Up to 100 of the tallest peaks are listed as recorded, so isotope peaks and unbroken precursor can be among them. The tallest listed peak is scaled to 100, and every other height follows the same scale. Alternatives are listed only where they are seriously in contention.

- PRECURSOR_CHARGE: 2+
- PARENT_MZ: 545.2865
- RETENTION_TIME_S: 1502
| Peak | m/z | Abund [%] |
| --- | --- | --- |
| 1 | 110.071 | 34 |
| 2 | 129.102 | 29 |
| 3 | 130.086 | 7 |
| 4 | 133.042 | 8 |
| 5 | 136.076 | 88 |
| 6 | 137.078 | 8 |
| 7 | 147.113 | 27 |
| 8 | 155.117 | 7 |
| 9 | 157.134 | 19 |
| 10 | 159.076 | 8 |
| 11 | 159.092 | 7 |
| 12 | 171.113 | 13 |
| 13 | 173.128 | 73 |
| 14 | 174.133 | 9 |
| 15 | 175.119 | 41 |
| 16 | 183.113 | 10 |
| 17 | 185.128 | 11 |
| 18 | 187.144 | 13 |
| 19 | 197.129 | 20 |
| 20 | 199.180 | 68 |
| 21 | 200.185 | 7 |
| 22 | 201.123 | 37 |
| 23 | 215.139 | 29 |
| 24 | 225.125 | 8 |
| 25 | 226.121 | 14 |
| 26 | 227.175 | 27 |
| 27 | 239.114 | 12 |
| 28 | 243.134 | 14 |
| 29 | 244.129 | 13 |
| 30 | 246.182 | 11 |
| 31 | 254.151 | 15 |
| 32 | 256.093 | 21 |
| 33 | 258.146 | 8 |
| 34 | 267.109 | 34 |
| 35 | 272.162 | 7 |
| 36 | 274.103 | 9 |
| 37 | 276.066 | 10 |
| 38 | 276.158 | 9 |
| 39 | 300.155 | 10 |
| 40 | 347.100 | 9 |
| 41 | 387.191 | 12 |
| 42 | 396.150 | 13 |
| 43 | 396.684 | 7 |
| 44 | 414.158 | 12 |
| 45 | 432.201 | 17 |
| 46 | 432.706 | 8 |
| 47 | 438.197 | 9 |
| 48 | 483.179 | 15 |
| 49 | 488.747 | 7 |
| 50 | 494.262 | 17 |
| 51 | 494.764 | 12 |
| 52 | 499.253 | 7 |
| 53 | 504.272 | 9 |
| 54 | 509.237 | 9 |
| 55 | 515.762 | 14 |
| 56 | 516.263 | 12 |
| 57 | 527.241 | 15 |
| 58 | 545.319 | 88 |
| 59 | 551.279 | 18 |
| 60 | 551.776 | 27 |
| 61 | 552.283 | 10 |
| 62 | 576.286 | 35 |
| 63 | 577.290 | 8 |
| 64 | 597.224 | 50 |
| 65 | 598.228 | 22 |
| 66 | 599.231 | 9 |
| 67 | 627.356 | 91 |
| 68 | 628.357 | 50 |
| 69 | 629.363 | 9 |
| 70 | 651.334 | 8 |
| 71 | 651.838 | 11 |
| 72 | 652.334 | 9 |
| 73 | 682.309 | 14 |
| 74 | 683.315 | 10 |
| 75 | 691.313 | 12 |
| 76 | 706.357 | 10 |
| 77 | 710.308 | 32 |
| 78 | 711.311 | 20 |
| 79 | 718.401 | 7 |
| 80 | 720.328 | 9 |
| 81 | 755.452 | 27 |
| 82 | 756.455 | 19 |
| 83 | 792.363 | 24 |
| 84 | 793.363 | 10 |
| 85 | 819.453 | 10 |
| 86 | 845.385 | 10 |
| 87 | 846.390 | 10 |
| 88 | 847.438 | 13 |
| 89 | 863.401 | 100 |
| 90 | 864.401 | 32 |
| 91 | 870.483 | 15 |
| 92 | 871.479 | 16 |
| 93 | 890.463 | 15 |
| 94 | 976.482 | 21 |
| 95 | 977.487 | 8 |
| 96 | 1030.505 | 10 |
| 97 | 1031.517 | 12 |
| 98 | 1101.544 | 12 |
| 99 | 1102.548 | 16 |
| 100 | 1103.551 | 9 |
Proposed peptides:
- EIETLVEEK | 90%
PTMs: none
Monoisotopic mass: 1088.5601 Da
Intensity explained: 10%
Bond coverage: 5 of 8
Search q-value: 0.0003
Explained peaks: y1-H2O (129.10) | a2 (215.14) | y1 (147.11) | b2 (243.13) | y7 (847.44) | y4-NH3 2+ (244.13) | y3-H2O (387.19) | y2 (276.16) | y4 (504.27) | y2-H2O (258.15) | b2-H2O (225.13) | y1-NH3 (130.09) | y6 (718.40)

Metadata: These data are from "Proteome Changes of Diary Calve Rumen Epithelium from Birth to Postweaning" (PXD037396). Sample from Bos taurus. Recorded for this sample: strain: Holstein; material: rumen epithelium. Proteolysis: trypsin. Fragmentation by HCD; spectra measured on Q Exactive HF.